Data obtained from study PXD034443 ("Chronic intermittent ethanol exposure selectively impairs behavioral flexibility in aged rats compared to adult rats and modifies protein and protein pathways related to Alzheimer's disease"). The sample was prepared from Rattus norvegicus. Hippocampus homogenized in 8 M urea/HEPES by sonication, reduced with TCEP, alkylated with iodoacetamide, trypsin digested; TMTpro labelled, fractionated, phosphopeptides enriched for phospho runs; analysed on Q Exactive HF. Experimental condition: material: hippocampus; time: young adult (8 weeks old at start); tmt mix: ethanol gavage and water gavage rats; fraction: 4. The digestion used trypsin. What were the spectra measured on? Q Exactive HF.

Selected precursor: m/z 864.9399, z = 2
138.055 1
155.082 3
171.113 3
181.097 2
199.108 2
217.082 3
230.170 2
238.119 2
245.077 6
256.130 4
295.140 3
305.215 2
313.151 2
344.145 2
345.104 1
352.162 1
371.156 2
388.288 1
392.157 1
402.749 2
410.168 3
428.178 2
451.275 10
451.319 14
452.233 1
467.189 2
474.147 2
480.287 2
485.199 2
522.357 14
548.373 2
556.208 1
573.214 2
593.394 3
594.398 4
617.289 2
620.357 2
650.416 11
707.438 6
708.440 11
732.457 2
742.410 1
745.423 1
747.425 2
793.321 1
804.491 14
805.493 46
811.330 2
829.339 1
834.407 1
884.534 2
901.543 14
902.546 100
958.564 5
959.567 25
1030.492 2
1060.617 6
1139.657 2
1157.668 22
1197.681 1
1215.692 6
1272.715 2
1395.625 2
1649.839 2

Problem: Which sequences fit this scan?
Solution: DEVDGGPTGPPGGAAK[+304.2071] [0.99]

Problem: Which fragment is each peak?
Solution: 451.319 is y1, 522.357 is y2, 593.394 is y3, 650.416 is y4, 707.438 is y5, 804.491 is y6, 901.543 is y7, 958.564 is y8, 245.077 is b2, 344.145 is b3, 573.214 is b6, 217.082 is a2, 238.119 is internal GPT-H2O, 256.130 is internal GPT, 313.151 is internal GGPT, 305.215 is whole tag

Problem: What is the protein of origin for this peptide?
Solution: Cell cycle control protein 50A (Tmem30a, Q6AY41), residues 9 to 24.

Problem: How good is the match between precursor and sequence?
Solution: +0.1 ppm, based on a calculated m/z of 864.9398.